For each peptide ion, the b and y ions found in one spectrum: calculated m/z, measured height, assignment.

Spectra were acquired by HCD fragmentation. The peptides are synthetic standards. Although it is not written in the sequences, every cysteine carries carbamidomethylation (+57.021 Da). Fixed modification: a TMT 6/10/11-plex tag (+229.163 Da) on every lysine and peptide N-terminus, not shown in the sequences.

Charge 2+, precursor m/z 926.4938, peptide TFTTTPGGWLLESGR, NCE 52
[175.1190, 566] "y1"
[232.1404, 166] "y2"
[319.1725, 422] "y3"
[331.2179, 999] "b1"
[448.2150, 67] "y4"
[478.2863, 366] "b2"
[579.3340, 255] "b3"
[674.3832, 22] "y6"
[680.3817, 144] "b4"
[781.4293, 89] "b5"
[917.4839, 11] "y8"
[935.5035, 33] "b7"
[992.5250, 33] "b8"
[1071.5582, 22] "y10"

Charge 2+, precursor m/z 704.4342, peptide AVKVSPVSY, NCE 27
[182.0812, 10] "y1"
[269.1132, 40] "y2"
[301.2073, 60] "b1"
[400.2757, 50] "b2"
[428.8047, 140] "b4 2+"
[465.2344, 110] "y4"
[472.3207, 420] "b5 2+"
[520.8470, 30] "b6 2+"
[552.2664, 40] "y5"
[570.3813, 999] "b7 2+"
[613.8973, 639] "b8 2+"
[757.5336, 40] "b3"
[856.6021, 60] "b4"
[943.6341, 110] "b5"
[1008.5927, 30] "y7"
[1107.6611, 40] "y8"
[1139.7552, 20] "b7"

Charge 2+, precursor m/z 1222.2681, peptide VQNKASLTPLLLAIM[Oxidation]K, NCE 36
[329.2386, 150] "b1"
[376.2757, 999] "y1"
[457.2972, 110] "b2"
[523.3112, 140] "y2"
[571.3401, 80] "b3"
[650.9031, 220] "b8 2+"
[707.4323, 110] "y4"
[755.9715, 250] "b10 2+"
[812.5135, 430] "b11 2+"
[820.5164, 80] "y5"
[869.0555, 340] "b12 2+"
[904.5741, 380] "b13 2+"
[928.5980, 270] "b4"
[933.6005, 30] "y6"
[961.1161, 70] "b14 2+"
[999.6351, 230] "b5"
[1058.1525, 60] "y15 2+"
[1086.6671, 190] "b6"
[1143.7373, 200] "y8"
[1199.7512, 320] "b7"
[1300.7990, 569] "b8"
[1510.9358, 80] "b10"
[1624.0198, 140] "b11"
[1737.1039, 80] "b12"
[1808.1410, 90] "b13"
[1921.2251, 60] "b14"

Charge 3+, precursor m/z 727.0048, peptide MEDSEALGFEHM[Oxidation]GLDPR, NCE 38
[175.1190, 180] "y1"
[272.1717, 999] "y2"
[361.2107, 20] "b1"
[490.2533, 20] "b2"
[557.3042, 10] "y5"
[605.2802, 100] "b3"
[692.3123, 40] "b4"
[738.3373, 60] "b11 2+"
[821.3549, 140] "b5"
[840.3658, 10] "b13 2+"
[892.3920, 160] "b6"
[954.4213, 10] "b15 2+"
[1005.4760, 70] "b7"
[1062.4974, 100] "b8"
[1209.5659, 50] "b9"
[1338.6085, 70] "b10"

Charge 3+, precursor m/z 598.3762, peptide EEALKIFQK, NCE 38
[359.2128, 500] "b1"
[376.2757, 569] "y1"
[488.2554, 490] "b2"
[504.3343, 509] "y2"
[515.3209, 999] "b5 2+"
[559.2925, 380] "b3"
[561.3760, 250] "y5 2+"
[571.8629, 589] "b6 2+"
[617.9180, 250] "y6 2+"
[645.3971, 350] "b7 2+"
[651.4027, 889] "y3"
[653.4366, 480] "y7 2+"
[672.3766, 300] "b4"
[709.4264, 280] "b8 2+"
[717.9579, 400] "y8 2+"
[764.4868, 430] "y4"
[1029.6345, 50] "b5"
[1142.7185, 40] "b6"

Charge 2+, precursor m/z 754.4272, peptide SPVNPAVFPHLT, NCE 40
[233.1496, 20] "y2"
[317.2022, 300] "b1"
[370.2085, 170] "y3"
[414.2550, 20] "b2"
[467.2613, 130] "y4"
[513.3234, 190] "b3"
[614.3297, 10] "y5"
[627.3663, 999] "b4"
[724.4191, 70] "b5"
[795.4562, 450] "b6"
[894.5247, 280] "b7"
[1041.5930, 110] "b8"